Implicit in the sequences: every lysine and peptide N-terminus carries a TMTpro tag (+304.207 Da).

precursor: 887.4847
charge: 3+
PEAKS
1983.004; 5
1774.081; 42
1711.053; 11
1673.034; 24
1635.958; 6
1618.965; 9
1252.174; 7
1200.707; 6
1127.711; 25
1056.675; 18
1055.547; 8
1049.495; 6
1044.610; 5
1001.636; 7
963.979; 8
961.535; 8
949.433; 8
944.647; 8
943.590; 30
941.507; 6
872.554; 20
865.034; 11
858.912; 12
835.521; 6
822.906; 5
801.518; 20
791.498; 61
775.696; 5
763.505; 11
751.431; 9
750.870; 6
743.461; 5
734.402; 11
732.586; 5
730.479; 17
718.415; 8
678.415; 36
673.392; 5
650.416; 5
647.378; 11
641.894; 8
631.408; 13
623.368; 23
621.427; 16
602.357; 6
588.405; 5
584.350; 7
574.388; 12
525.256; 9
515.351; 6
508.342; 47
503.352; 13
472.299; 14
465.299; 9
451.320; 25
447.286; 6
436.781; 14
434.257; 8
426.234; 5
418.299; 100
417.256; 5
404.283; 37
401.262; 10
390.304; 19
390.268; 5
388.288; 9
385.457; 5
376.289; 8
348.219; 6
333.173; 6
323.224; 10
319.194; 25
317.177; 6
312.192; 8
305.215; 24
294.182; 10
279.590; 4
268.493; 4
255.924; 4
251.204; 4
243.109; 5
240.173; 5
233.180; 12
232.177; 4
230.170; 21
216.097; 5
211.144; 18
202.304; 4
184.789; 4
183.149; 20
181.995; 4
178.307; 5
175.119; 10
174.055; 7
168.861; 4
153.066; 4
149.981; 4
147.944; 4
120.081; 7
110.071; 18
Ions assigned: 451.320 -> y1 +K, 508.342 -> y2 +G, 623.368 -> y3 +D, 751.431 -> y4 +Q, 941.507 -> y5 +W[Trp->Kynurenin], 1055.547 -> y6 +N, 418.299 -> b1 +I, 515.351 -> b2 +P, 678.415 -> b3 +Y, 791.498 -> b4 +L, 1001.636 -> b6 +PI, 734.402 -> y4-NH3, 390.304 -> a1, 650.416 -> a3, 763.505 -> a4, 294.182 -> PIT-H2O internal, 312.192 -> PIT internal, 426.234 -> PITN internal, 120.081 -> F immonium, 305.215 -> cleaved tag
Shortlist:
  IPYLPITNFNQNW[Trp->Kynurenin]QDGK (confidence 90%)
PTMs: oxidation to kynurenine on W13 | Monoisotopic mass: 2659.4255 Da | Precursor error: +2.5 ppm | Share of listed intensity explained: 35% | Cleavages seen: 11 of 16 | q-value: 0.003 | Protein: Filamin-B (Flnb, Q80X90) | Location: 153-169 | Protein's organism: Mus musculus | Residues whose order the peaks leave open: P5-I6, T7-Q11

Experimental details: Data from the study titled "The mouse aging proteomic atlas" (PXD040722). Organism(s): Mus musculus. Sample conditions: strain: C57BL/6J; genotype: wild type; mixed in run: ages 6, 15, 24 and 30 months. Proteins were proteolysed with trypsin. The instrument in this experiment was Orbitrap Fusion Lumos.